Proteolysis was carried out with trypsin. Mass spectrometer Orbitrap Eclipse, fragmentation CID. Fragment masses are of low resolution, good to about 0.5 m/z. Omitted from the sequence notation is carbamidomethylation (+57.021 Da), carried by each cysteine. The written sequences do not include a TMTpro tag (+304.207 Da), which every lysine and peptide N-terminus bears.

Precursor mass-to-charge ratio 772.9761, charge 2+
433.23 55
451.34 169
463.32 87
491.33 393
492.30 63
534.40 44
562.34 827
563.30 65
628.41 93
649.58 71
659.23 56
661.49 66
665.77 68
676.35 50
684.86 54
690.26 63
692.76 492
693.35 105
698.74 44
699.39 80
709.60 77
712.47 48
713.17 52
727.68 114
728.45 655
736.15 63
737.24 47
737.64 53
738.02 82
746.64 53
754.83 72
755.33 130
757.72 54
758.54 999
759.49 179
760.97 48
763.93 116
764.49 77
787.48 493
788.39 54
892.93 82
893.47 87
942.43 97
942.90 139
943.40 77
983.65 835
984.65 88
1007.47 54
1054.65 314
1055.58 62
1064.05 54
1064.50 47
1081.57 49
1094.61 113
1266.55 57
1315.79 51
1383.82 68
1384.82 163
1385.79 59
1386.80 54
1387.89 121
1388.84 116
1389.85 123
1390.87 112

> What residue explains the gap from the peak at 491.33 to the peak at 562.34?
The residue mass of alanine (A) is 71.04, which matches the gap of 71.01.

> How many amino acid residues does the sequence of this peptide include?
The peptide is 8 residues long.

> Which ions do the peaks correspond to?
451.34 → y1 +K
661.49 → y3 +PL
758.54 → y4 +P
983.65 → y6 +PQ
1054.65 → y7 +A
491.33 → b1 +W
562.34 → b2 +A
787.48 → b4 +PQ
1094.61 → b7 +PPL
463.32 → a1
534.40 → a2
763.93 → precursor-H2O++
563.30 → b2 isotope
759.49 → y4 isotope
788.39 → b4 isotope
984.65 → y6 isotope
1055.58 → y7 isotope

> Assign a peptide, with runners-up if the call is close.
WAPQPPLK, probability 99%

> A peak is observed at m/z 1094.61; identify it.
The signal at m/z 1094.61 corresponds to b7, namely the first 7 residues (WAPQPPL), charge 1+.

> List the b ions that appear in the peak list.
b1, b2, b4 and b7.